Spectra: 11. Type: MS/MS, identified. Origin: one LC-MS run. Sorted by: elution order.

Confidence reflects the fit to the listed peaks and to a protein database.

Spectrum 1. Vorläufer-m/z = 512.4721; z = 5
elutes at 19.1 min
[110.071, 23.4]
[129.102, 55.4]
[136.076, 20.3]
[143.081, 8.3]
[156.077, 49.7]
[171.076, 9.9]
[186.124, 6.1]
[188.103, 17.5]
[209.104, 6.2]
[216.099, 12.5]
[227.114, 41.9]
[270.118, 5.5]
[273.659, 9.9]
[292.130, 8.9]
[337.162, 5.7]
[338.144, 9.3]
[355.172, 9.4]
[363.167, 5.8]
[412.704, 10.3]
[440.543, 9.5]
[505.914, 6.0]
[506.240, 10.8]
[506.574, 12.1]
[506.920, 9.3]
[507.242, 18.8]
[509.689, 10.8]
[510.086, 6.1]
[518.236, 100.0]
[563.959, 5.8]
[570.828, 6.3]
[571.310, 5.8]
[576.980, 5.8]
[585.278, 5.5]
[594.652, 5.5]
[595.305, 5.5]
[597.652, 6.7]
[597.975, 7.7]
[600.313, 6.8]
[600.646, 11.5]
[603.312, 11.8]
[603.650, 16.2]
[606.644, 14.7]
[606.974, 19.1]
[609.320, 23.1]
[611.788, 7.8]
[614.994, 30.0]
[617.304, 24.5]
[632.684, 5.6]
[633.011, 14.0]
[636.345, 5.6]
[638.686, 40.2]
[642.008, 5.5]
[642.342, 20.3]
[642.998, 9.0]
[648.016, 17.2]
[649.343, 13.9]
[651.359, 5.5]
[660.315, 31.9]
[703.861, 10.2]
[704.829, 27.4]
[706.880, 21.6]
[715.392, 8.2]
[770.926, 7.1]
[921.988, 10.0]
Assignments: 110.07 = imm. H; 136.08 = imm. Y; 156.08 = y1; 209.10 = y2-H2O; 227.11 = y2; 337.16 = y3-H2O; 338.14 = y3-NH3; 355.17 = y3; 363.17 = int YQA; 518.24 = y4; 576.98 = b15+++; 614.99 = b16+++; 617.30 = y5; 648.02 = b17+++; 706.88 = b12++; 770.93 = b13++; 921.99 = b16++
Likeliest peptide: [+42.0106]-SGIKKQKTENQQKSTNVVYQAH 90%
Modified residues: acetylation on the N-terminus
Chemical formula: C109H180N34O37
Error: -0.3 ppm
Cleavages seen: 9 of 21
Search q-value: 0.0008

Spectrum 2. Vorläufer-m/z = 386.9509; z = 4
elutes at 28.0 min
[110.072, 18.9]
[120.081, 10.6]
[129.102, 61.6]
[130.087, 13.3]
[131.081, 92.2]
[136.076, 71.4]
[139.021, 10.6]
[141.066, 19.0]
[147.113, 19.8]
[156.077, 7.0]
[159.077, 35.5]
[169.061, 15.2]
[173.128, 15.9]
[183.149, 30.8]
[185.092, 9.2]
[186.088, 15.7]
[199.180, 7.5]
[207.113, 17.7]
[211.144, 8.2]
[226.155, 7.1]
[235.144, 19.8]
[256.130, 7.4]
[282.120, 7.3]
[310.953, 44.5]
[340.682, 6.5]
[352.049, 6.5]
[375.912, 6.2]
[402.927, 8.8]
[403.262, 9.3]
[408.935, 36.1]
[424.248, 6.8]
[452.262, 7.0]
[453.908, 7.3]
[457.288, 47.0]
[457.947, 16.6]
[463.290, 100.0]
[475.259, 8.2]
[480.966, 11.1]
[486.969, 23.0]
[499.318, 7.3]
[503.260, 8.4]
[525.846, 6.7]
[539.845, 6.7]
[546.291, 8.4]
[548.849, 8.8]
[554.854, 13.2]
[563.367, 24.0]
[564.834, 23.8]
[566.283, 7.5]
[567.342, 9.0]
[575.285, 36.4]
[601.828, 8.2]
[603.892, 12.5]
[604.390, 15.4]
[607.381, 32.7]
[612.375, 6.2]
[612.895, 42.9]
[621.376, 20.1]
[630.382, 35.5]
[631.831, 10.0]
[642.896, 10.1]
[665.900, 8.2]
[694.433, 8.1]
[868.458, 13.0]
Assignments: 110.07 = imm. H; 136.08 = imm. Y; 169.06 = b2-NH3; 186.09 = b2; 340.68 = y12++++; 453.91 = y12+++; 503.26 = y8++; 566.28 = y10-H2O++; 575.29 = y10++; 631.83 = y11++; 868.46 = y7
Likeliest peptide: ANPISGHYDRSKSL 90%
Modified residues: none
Chemical formula: C66H105N21O22
Error: +0.1 ppm
Cleavages seen: 5 of 13
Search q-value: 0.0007

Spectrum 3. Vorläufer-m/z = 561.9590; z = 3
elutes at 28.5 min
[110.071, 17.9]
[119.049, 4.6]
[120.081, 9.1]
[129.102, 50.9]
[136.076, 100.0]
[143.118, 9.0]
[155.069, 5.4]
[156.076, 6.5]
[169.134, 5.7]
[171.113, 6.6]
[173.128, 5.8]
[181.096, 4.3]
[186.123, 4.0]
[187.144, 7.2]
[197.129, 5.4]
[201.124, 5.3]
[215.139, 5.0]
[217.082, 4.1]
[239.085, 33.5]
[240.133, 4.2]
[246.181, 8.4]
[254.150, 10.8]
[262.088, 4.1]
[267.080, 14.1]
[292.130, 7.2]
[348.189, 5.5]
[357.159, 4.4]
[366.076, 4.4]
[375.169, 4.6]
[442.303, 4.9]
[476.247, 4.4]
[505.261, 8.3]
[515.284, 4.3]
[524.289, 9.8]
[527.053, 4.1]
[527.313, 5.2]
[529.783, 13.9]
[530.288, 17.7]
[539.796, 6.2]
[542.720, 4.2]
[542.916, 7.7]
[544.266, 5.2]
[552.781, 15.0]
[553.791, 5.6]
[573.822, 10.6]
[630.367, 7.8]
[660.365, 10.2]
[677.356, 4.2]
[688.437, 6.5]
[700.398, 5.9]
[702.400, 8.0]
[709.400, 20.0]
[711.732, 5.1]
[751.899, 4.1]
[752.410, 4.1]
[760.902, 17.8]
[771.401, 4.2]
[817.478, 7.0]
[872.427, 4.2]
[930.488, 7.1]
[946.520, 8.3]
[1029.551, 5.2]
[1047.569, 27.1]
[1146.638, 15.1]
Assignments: 136.08 = imm. Y; 173.13 = int VT-CO; 186.12 = int GK; 187.14 = int TI-CO; 197.13 = int TI-H2O; 201.12 = int VT; 215.14 = int TI; 239.09 = a2; 246.18 = y2; 262.09 = int CGT; 267.08 = b2; 375.17 = int CGTI; 515.28 = y9-H2O++; 524.29 = y9++; 573.82 = y10++; 630.37 = y11++; 688.44 = y6; 700.40 = y13-H2O++; 709.40 = y13++; 751.90 = y14-H2O++; 760.90 = y14++; 817.48 = y7; 946.52 = y8; 1029.55 = y9-H2O; 1047.57 = y9; 1146.64 = y10
Likeliest peptide: YCGTIVTEEGKEKKV 99%
Modified residues: none
Chemical formula: C73H122N18O25S
Error: +0.1 ppm
Cleavages seen: 9 of 14
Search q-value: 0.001

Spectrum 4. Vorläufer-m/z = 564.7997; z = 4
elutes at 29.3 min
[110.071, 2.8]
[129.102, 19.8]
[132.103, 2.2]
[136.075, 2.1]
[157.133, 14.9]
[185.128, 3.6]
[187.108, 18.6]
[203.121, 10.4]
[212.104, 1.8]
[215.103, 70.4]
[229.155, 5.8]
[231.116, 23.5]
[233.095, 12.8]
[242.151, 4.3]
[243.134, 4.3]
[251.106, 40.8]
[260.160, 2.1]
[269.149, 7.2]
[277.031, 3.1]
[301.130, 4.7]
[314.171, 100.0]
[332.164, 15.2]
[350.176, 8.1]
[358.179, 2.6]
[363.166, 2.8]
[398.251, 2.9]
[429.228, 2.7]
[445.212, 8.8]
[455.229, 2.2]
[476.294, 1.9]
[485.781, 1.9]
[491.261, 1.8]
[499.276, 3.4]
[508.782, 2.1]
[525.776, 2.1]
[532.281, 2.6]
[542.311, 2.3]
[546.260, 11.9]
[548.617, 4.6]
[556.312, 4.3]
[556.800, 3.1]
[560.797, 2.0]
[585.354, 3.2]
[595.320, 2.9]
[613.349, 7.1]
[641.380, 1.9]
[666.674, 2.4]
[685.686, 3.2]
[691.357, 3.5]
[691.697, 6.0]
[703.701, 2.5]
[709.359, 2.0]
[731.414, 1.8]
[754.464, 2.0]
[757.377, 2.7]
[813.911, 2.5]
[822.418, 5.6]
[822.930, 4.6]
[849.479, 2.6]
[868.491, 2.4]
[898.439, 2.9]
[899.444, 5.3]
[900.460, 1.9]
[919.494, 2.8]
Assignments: 110.07 = imm. H; 132.10 = y1; 136.08 = imm. Y; 157.13 = a2; 185.13 = b2; 242.15 = y2-H2O; 243.13 = y2-NH3; 260.16 = y2; 476.29 = b4; 525.78 = b9-NH3++; 548.62 = y14+++; 585.35 = a5; 595.32 = y10++; 613.35 = b5; 691.36 = y17+++; 691.70 = y17+++ 13C; 813.91 = y14-NH3++; 822.42 = y14++; 849.48 = y7
Likeliest peptide: ALKYHPDKNPNEGEKFKQI 90%
Modified residues: none
Chemical formula: C102H158N28O30
Error: -0.1 ppm
Cleavages seen: 7 of 18
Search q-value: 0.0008

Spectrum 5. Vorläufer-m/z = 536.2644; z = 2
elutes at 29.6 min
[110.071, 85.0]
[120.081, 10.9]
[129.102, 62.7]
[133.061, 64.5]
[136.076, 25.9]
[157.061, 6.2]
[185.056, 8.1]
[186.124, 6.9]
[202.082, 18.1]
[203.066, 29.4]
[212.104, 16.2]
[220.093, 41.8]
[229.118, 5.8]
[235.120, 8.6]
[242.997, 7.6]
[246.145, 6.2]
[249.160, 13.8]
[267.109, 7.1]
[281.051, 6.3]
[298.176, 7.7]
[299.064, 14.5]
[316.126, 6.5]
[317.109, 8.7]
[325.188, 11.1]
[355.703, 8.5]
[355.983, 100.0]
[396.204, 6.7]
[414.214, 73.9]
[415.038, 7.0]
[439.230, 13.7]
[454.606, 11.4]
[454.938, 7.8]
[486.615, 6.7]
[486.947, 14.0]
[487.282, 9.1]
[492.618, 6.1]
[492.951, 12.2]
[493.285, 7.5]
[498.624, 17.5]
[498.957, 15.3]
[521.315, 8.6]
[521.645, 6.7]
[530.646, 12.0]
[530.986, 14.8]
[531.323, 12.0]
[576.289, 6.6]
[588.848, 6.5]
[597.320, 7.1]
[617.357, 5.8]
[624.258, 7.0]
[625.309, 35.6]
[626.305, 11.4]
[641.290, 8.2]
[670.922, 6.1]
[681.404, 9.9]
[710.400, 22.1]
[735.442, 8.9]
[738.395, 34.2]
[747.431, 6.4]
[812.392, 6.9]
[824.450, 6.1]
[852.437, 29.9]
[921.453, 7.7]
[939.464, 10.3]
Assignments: 110.07 = imm. H; 133.06 = y1; 136.08 = imm. Y; 202.08 = y2-H2O; 203.07 = y2-NH3; 212.10 = int PN; 220.09 = y2; 235.12 = int HP; 249.16 = a2; 316.13 = y3-H2O; 317.11 = y3-NH3; 325.19 = int PNI; 396.20 = b3-H2O; 414.21 = b3; 439.23 = int PNIN; 625.31 = b5; 641.29 = y6-NH3; 710.40 = a6; 738.40 = b6; 852.44 = b7; 921.45 = b8-H2O; 939.46 = b8
Likeliest peptide: IYHPNINSN 99%
Modified residues: none
Chemical formula: C47H70N14O15
Error: -0.2 ppm
Cleavages seen: 5 of 8
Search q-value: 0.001

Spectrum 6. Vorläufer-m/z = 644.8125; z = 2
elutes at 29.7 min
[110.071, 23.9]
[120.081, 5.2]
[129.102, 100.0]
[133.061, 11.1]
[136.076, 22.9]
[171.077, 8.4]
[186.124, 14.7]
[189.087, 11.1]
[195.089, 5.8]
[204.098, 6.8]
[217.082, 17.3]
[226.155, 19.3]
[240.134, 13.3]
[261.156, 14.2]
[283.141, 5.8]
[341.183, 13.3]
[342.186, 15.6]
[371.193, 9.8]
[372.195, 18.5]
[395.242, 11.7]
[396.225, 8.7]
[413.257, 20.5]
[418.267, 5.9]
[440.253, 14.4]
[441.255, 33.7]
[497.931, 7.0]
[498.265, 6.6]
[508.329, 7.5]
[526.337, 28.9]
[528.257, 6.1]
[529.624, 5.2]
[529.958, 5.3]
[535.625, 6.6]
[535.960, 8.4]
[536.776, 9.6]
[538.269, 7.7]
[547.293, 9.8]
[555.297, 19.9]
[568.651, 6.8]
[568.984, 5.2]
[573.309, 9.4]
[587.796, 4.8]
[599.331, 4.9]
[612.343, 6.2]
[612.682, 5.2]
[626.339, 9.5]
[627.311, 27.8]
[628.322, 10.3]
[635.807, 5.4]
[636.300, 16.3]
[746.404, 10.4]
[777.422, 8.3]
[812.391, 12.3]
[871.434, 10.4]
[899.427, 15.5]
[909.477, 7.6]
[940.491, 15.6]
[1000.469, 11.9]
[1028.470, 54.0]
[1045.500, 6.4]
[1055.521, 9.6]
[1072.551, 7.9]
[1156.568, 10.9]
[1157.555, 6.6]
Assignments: 133.06 = y1; 136.08 = imm. Y; 189.09 = a2; 217.08 = b2; 261.16 = y2; 528.26 = y8-NH3++; 536.78 = y8++; 635.81 = precursor-H2O++; 636.30 = precursor-NH3++; 871.43 = a7; 899.43 = b7; 909.48 = y7; 1000.47 = a8; 1028.47 = b8; 1055.52 = y8-NH3; 1072.55 = y8; 1156.57 = b9
Likeliest peptide: TDYYRSLEKN 99%
Modified residues: none
Chemical formula: C56H85N15O20
Error: +0.7 ppm
Cleavages seen: 5 of 9
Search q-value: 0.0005

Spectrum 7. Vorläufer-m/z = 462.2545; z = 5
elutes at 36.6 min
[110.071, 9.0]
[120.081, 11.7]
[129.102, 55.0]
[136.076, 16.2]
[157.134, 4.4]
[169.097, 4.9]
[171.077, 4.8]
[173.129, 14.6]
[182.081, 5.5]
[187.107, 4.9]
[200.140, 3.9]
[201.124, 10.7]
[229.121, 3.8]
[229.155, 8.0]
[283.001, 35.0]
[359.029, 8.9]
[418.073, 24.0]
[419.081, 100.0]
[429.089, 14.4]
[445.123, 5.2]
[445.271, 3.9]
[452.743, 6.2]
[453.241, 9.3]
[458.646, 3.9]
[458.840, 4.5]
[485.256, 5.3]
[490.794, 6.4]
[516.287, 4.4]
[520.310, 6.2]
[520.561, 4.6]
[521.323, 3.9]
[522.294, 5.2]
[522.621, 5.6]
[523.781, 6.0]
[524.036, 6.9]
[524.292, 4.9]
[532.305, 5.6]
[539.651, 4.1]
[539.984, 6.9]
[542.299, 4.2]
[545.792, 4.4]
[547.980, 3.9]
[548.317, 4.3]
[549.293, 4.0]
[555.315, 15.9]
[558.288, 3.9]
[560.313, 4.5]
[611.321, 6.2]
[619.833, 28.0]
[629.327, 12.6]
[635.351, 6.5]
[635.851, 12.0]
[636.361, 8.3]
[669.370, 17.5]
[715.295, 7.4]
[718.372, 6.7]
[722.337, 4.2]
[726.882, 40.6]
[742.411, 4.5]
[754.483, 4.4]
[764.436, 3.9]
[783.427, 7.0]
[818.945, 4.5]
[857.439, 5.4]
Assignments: 110.07 = imm. H; 173.13 = a2; 201.12 = b2; 490.79 = y8++; 522.62 = y13+++; 555.32 = y9++; 611.32 = y10-NH3++; 619.83 = y10++; 669.37 = y11++; 718.37 = y12-NH3++; 726.88 = y12++; 742.41 = b7; 783.43 = y13++; 818.95 = y14++
Likeliest peptide: LSNKVEAIDVEEAKRLHREA 90%
Modified residues: none
Chemical formula: C98H167N31O33
Error: +0.8 ppm
Cleavages seen: 8 of 19
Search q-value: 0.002

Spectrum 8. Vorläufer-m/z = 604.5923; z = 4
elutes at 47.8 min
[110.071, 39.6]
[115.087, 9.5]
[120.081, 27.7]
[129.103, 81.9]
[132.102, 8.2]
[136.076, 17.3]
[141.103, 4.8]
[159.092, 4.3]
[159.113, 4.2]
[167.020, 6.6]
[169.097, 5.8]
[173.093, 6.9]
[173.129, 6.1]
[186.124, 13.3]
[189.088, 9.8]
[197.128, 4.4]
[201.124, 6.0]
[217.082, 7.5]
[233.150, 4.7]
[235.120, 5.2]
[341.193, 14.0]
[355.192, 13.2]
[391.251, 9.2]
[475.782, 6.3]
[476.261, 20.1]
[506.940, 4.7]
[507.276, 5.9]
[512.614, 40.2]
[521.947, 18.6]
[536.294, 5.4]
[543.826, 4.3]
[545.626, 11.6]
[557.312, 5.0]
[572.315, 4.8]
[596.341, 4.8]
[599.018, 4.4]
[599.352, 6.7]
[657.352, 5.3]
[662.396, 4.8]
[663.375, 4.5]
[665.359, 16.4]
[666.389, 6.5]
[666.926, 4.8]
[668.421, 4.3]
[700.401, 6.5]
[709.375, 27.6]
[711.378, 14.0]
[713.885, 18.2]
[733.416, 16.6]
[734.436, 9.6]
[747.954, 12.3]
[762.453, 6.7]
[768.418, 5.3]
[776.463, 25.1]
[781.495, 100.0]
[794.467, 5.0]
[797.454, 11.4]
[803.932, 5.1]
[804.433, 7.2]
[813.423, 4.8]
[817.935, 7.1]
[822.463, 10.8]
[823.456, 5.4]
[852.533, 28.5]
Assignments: 110.07 = imm. H; 132.10 = y1; 136.08 = imm. Y; 141.10 = int AP-CO; 169.10 = int AP; 173.13 = int VT-CO; 197.13 = int PV; 201.12 = int VT; 233.15 = y2; 235.12 = int PH; 355.19 = b7++; 391.25 = y7++; 475.78 = b9++; 476.26 = b13+++; 521.95 = b14+++; 543.83 = y10++; 545.63 = b15+++; 557.31 = b10++; 572.32 = b6; 665.36 = b12++; 709.38 = b7; 713.89 = b13++; 781.50 = y7; 794.47 = a8; 797.45 = y14++; 817.94 = b15++; 822.46 = b8; 852.53 = y8
Likeliest peptide: AGIRSSHIKYICPHAPVRPVTL 99%
Modified residues: none
Chemical formula: C109H179N33O27S
Error: +1.3 ppm
Cleavages seen: 11 of 21
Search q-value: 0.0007

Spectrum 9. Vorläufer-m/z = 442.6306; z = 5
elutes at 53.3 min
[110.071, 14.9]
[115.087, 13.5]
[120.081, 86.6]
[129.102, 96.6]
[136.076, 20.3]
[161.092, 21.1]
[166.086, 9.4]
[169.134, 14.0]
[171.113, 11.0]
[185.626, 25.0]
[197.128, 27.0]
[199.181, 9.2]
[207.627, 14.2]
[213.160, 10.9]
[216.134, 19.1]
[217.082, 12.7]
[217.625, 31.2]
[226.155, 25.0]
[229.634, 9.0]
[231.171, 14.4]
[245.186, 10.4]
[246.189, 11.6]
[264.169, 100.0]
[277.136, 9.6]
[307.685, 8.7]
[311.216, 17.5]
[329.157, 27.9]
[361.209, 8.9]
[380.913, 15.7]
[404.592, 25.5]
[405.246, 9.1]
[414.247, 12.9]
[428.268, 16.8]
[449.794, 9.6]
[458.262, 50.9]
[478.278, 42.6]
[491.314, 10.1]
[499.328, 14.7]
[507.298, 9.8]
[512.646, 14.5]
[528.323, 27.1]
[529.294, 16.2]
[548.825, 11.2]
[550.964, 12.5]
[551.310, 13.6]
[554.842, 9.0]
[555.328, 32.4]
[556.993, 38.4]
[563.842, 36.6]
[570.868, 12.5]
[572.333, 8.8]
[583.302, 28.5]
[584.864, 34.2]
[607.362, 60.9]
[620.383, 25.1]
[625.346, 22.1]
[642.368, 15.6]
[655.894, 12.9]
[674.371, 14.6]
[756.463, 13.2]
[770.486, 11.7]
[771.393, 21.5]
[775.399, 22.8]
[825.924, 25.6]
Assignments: 120.08 = imm. F; 136.08 = imm. Y; 166.09 = y1; 216.13 = b2; 478.28 = y4; 583.30 = y15+++; 625.35 = y5; 674.37 = y11++; 775.40 = y13++; 825.92 = y14++
Likeliest peptide: SKM[+15.9949]VPTSDKGRFYAFGRVF 90%
Modified residues: oxidation on M3
Chemical formula: C101H153N27O27S
Error: +0.7 ppm
Cleavages seen: 8 of 18
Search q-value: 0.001
Probable co-eluting peptide: GDRLLSEVKKLAPKDV, 4+, precursor 442.76. Ions: 329.16 = b3; 361.21 = y3; 458.26 = y4; 555.33 = b5

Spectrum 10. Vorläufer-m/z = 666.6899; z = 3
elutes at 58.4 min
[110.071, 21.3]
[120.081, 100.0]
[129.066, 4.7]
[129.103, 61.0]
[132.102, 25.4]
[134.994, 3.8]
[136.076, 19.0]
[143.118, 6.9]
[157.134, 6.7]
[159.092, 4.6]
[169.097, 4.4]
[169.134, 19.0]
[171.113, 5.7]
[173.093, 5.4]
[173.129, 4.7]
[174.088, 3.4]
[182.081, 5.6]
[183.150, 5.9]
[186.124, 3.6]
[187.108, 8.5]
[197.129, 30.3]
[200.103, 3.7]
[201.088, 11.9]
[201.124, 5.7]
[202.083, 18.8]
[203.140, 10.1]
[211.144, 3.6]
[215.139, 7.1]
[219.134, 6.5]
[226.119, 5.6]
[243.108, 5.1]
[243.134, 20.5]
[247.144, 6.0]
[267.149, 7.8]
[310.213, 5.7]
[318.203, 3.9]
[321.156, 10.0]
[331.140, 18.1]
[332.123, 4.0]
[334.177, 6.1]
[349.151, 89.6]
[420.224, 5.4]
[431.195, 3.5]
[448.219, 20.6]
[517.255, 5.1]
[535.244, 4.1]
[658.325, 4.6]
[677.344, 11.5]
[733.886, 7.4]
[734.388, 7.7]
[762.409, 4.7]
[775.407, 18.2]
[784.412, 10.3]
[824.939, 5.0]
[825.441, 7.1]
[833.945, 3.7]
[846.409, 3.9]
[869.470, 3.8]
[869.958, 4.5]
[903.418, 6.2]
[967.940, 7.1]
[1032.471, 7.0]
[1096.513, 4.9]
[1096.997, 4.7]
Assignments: 110.07 = imm. H; 132.10 = y1; 136.08 = imm. Y; 169.13 = a2; 197.13 = b2; 243.13 = y2-H2O; 310.21 = b3; 677.34 = b12++; 733.89 = b13++; 734.39 = b13++ 13C; 775.41 = b14-H2O++; 784.41 = b14++; 824.94 = b15-H2O++; 825.44 = b15-H2O++ 13C; 833.95 = b15++; 869.47 = b16++
Likeliest peptide: PVISAEKAYHEQLTVAEI 90%
Modified residues: none
Chemical formula: C90H144N22O29
Error: +0.5 ppm
Cleavages seen: 8 of 17
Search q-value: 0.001

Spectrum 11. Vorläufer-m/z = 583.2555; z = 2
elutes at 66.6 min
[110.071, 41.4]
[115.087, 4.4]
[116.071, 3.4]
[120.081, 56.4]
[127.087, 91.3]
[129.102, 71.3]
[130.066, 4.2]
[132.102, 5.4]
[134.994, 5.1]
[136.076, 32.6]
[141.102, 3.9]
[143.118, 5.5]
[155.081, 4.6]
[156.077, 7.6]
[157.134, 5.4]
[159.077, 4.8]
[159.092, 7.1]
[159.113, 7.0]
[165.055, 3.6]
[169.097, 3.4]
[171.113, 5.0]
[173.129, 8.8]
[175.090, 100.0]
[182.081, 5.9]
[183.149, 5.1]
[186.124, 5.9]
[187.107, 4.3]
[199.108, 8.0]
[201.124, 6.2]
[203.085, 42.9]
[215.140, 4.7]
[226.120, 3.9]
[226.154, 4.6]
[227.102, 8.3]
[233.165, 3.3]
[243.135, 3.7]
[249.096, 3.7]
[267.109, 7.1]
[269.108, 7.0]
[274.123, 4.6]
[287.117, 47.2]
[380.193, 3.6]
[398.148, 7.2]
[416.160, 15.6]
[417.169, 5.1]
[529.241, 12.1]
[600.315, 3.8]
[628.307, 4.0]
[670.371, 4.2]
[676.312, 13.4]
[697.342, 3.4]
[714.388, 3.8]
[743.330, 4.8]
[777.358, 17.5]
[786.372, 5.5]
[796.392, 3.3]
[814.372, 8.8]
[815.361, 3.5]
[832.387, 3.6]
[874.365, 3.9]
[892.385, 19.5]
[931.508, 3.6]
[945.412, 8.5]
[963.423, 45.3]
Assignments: 110.07 = imm. H; 120.08 = imm. F; 175.09 = a2; 203.09 = b2; 215.14 = int LE-CO; 243.14 = int LE; 249.10 = int EH-H2O; 267.11 = int EH; 269.11 = y2-H2O; 274.12 = b3; 287.12 = y2; 380.19 = int LEH; 398.15 = y3-H2O; 416.16 = y3; 529.24 = y4; 676.31 = y5; 777.36 = y6; 892.39 = y7; 945.41 = y8-H2O; 963.42 = y8
Likeliest peptide: AMADTFLEHM 99%
Modified residues: none
Chemical formula: C50H76N12O16S2
Error: +1.8 ppm
Cleavages seen: 7 of 9
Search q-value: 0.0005

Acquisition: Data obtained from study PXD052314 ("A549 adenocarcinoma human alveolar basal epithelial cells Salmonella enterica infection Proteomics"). Species in the dataset: Escherichia coli and Homo sapiens. The study asks whether proteasome-derived peptides act as antimicrobial defense peptides and how proteasome composition changes during bacterial infection. A549 lung epithelial cells were infected with Salmonella enterica for 1 or 4 hours in triplicate and analysed by whole-cell shotgun proteomics, peptidomics of proteasome-derived peptides (MAPP) and proteasome pull-down proteomics. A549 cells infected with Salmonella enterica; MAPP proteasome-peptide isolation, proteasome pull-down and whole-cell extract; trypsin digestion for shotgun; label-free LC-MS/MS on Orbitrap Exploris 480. The peptides were not produced by a protease digestion step. These are HCD spectra acquired on Orbitrap Exploris 480.